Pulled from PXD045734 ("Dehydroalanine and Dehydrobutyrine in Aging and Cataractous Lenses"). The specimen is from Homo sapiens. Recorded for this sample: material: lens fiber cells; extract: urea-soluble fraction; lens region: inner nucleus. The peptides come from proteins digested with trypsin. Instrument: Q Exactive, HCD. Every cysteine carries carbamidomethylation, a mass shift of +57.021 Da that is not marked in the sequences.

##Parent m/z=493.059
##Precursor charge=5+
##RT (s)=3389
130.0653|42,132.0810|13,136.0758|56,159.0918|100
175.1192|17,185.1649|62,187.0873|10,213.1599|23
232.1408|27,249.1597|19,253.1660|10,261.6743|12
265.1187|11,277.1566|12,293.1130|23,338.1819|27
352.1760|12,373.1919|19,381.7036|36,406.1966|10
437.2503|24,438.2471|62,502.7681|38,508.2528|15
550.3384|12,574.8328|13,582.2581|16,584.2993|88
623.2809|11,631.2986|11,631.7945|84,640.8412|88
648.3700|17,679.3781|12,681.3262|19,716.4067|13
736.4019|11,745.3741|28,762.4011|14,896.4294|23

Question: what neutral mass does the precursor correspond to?
The expression (m/z − 1.00728) × 5 evaluates to 2460.259 Da.

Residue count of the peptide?
Length: 20 residues.

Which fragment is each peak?
175.12 y1 +R, 232.14 y2 +G, 762.40 y6, 381.70 y6²⁺, 438.25 y7²⁺ +L, 502.77 y8²⁺ +E, 584.30 y9²⁺ +Y, 640.84 y10²⁺ +L, 338.18 b3 +SLH, 437.25 b4 +V, 550.34 b5 +L, 679.38 b6 +E, 736.40 b7 +G, 896.43 b8 +C, 745.37 y6-NH3, 373.19 y6-NH3²⁺, 185.16 int. VL-CO, 213.16 int. VL, 249.16 int. LY-CO, 265.12 int. YE-CO, 277.16 int. LY, 293.11 int. YE, 406.20 int. LYE, 136.08 Y immonium, 159.09 W immonium

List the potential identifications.
SLHVLEGCWVLYELPNYRGR
Certainty: 0.99

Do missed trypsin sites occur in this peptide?
Cleavage did not occur after R18; the total is 1.

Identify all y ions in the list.
y1, y2, y6, y7, y8, y9 and y10.

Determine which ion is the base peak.
The annotation at m/z 159.0918 is W immonium, which stands for the immonium ion of tryptophan.

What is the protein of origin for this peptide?
Gamma-crystallin C (CRYGC, P07315), residues 123 to 142.